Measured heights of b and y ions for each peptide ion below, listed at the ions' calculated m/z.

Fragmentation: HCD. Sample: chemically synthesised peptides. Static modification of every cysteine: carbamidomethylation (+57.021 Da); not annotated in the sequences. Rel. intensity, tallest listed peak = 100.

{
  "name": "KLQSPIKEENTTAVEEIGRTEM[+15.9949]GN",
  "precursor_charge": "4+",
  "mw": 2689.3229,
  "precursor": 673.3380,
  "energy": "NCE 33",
  "peakList": [[133.061, 100, "y(1)"], [190.082, 45, "y(2)"], [242.186, 13, "b(2)"], [277.668, 1, "b(5)^2"], [337.118, 18, "y(3)"], [370.245, 26, "b(3)"], [447.211, 8, "y(8)^2"], [457.277, 27, "b(4)"], [462.779, 2, "b(8)^2"], [527.301, 5, "b(9)^2"], [584.322, 10, "b(10)^2"], [634.846, 11, "b(11)^2"], [667.414, 25, "b(6)"], [685.370, 18, "b(12)^2"], [708.715, 5, "b(19)^3"], [720.888, 49, "b(13)^2"], [723.309, 6, "y(6)"], [742.397, 3, "b(20)^3"], [770.422, 24, "b(14)^2"], [774.369, 8, "y(21)^3"], [780.331, 72, "y(7)"], [785.411, 7, "b(21)^3"], [795.509, 4, "b(7)"], [834.423, 3, "b(22)^3"], [834.944, 17, "b(15)^2"], [853.430, 3, "b(23)^3"], [893.415, 25, "y(8)"], [899.465, 10, "b(16)^2"], [1022.457, 11, "y(9)"], [1053.594, 4, "b(9)"], [1151.500, 7, "y(10)"]]
}

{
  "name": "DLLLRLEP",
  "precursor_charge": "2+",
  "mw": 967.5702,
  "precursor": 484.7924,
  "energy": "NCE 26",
  "peakList": [[116.071, 69, "y(1)"], [229.118, 52, "b(2)"], [342.202, 18, "b(3)"], [627.382, 53, "y(5)"], [724.472, 19, "b(6)"], [740.466, 92, "y(6)"], [853.514, 100, "b(7)"]]
}

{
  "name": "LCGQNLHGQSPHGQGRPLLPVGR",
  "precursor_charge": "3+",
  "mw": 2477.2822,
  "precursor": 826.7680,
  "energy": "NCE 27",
  "peakList": [[175.119, 6, "y(1)"], [232.140, 2, "y(2)"], [274.122, 12, "b(2)"], [331.143, 2, "b(3)"], [428.262, 3, "y(4)"], [459.202, 5, "b(4)"], [482.806, 5, "y(9)^2"], [546.835, 2, "y(10)^2"], [573.245, 9, "b(5)"], [575.346, 10, "y(11)^2"], [643.876, 2, "y(12)^2"], [686.329, 11, "b(6)"], [692.402, 22, "y(13)^2"], [735.918, 23, "y(14)^2"], [751.482, 7, "y(7)"], [799.947, 10, "y(15)^2"], [823.388, 22, "b(7)"], [828.458, 100, "y(16)^2"], [864.411, 5, "b(16)^2"], [880.409, 5, "b(8)"], [896.987, 82, "y(17)^2"], [953.530, 19, "y(18)^2"], [1008.468, 6, "b(9)"], [1010.551, 18, "y(19)^2"], [1074.580, 3, "y(20)^2"], [1095.500, 5, "b(10)"], [1103.091, 18, "y(21)^2"], [1329.612, 2, "b(12)"]]
}

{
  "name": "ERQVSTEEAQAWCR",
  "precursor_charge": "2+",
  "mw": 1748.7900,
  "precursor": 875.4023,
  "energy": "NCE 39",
  "peakList": [[175.119, 100, "y(1)"], [286.151, 33, "b(2)"], [335.150, 14, "y(2)"], [592.266, 14, "y(4)"], [720.325, 13, "y(5)"], [791.362, 33, "y(6)"], [810.881, 31, "y(13)^2"], [830.400, 21, "b(7)"], [920.404, 25, "y(7)"], [959.443, 25, "b(8)"], [1030.480, 23, "b(9)"], [1049.447, 16, "y(8)"], [1150.495, 25, "y(9)"], [1158.539, 16, "b(10)"], [1229.576, 15, "b(11)"], [1237.527, 52, "y(10)"], [1336.595, 25, "y(11)"]]
}

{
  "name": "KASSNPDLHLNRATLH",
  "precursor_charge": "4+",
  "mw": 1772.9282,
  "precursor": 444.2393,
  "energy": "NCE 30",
  "peakList": [[156.077, 94, "y(1)"], [200.139, 5, "b(2)"], [269.161, 9, "y(2)"], [287.171, 3, "b(3)"], [321.182, 50, "y(8)^3"], [350.667, 3, "b(7)^2"], [356.198, 16, "y(6)^2"], [358.877, 82, "y(9)^3"], [370.208, 4, "y(3)"], [374.203, 11, "b(4)"], [412.741, 55, "y(7)^2"], [429.570, 100, "y(11)^3"], [441.246, 4, "y(4)"], [445.237, 2, "b(12)^3"], [467.585, 5, "y(12)^3"], [475.738, 3, "b(9)^2"], [481.270, 94, "y(8)^2"], [488.246, 36, "b(5)"], [496.595, 6, "y(13)^3"], [502.599, 5, "b(14)^3"], [525.606, 14, "y(14)^3"], [537.812, 64, "y(9)^2"], [540.294, 3, "b(15)^3"], [549.285, 11, "y(15)^3"], [595.325, 34, "y(10)^2"], [643.852, 92, "y(11)^2"], [700.326, 37, "b(7)"], [700.873, 17, "y(12)^2"], [711.390, 11, "y(6)"], [744.389, 20, "y(13)^2"], [753.395, 2, "b(14)^2"], [787.905, 9, "y(14)^2"], [813.410, 5, "b(8)"], [824.474, 14, "y(7)"], [961.533, 3, "y(8)"]]
}

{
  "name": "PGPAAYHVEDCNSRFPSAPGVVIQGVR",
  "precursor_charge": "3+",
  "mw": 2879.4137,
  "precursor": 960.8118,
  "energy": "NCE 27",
  "peakList": [[155.081, 14, "b(2)"], [175.119, 26, "y(1)"], [252.134, 14, "b(3)"], [323.171, 48, "b(4)"], [394.208, 66, "b(5)"], [557.272, 51, "b(6)"], [694.331, 32, "b(7)"], [777.841, 17, "b(14)^2"], [793.399, 23, "b(8)"], [922.483, 100, "y(17)^2"], [924.562, 16, "y(9)"], [979.997, 30, "y(18)^2"], [1037.469, 36, "b(10)"], [1044.518, 55, "y(19)^2"], [1094.052, 59, "y(20)^2"], [1162.582, 62, "y(21)^2"], [1179.684, 29, "y(12)"], [1244.114, 39, "y(22)^2"], [1279.632, 23, "y(23)^2"]]
}

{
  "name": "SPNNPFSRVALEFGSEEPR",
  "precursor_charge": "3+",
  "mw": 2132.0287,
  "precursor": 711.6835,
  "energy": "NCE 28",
  "peakList": [[175.119, 4, "y(1)"], [185.092, 18, "b(2)"], [272.172, 27, "y(2)"], [299.135, 4, "b(3)"], [401.214, 8, "y(3)"], [411.193, 8, "y(7)^2"], [413.178, 28, "b(4)"], [450.720, 9, "b(8)^2"], [500.254, 10, "b(9)^2"], [530.257, 4, "y(4)"], [535.773, 22, "b(10)^2"], [592.315, 15, "b(11)^2"], [617.289, 18, "y(5)"], [656.836, 39, "b(12)^2"], [674.310, 56, "y(6)"], [695.360, 2, "y(12)^2"], [730.370, 10, "b(13)^2"], [738.876, 3, "y(13)^2"], [812.410, 9, "y(14)^2"], [821.379, 64, "y(7)"], [860.936, 100, "y(15)^2"], [917.958, 23, "y(16)^2"], [931.439, 4, "b(17)^2"], [950.421, 27, "y(8)"], [974.979, 28, "y(17)^2"], [999.501, 7, "b(9)"], [1063.505, 16, "y(9)"], [1070.538, 9, "b(10)"], [1134.543, 4, "y(10)"], [1183.622, 8, "b(11)"]]
}

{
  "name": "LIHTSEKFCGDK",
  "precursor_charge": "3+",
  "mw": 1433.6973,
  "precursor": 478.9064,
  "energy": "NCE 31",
  "peakList": [[147.113, 25, "y(1)"], [227.175, 8, "b(2)"], [262.140, 4, "y(2)"], [313.634, 5, "y(5)^2"], [319.161, 8, "y(3)"], [364.234, 19, "b(3)"], [377.681, 5, "y(6)^2"], [478.764, 40, "b(8)^2"], [485.719, 11, "y(8)^2"], [536.242, 40, "y(9)^2"], [558.779, 5, "b(9)^2"], [604.772, 100, "y(10)^2"], [626.260, 25, "y(5)"], [644.803, 8, "b(11)^2"], [661.314, 17, "y(11)^2"], [681.357, 6, "b(6)"], [970.430, 11, "y(8)"], [1071.478, 12, "y(9)"]]
}